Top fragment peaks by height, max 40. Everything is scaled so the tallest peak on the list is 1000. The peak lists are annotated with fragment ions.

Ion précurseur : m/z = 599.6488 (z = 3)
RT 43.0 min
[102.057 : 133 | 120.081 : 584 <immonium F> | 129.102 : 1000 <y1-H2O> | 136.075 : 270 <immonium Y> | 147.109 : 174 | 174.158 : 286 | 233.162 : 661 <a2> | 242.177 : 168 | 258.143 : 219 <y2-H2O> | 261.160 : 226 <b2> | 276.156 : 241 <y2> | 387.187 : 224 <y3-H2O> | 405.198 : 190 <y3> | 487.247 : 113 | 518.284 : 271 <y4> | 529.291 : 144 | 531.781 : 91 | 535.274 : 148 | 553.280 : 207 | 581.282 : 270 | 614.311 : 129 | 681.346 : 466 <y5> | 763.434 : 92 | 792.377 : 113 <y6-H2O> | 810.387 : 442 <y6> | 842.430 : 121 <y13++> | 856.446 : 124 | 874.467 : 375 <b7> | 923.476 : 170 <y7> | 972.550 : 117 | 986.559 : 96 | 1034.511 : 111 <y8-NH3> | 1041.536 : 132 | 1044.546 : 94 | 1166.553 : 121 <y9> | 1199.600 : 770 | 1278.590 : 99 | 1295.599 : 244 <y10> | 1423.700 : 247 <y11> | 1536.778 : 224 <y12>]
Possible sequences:
1. LFLKEDQLEYLEEK - 0.99
Molecular formula: C83H129N17O27 | Monoisotopic mass: 1795.9244 Da | Precursor mass error: +0.1 ppm | Intensity explained: 66% | Bonds covered: 11 of 13 | Observed mass: 1795.925 Da | Order taken from the database: D6-Q7, E13-K14

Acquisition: The digest was prepared with trypsin.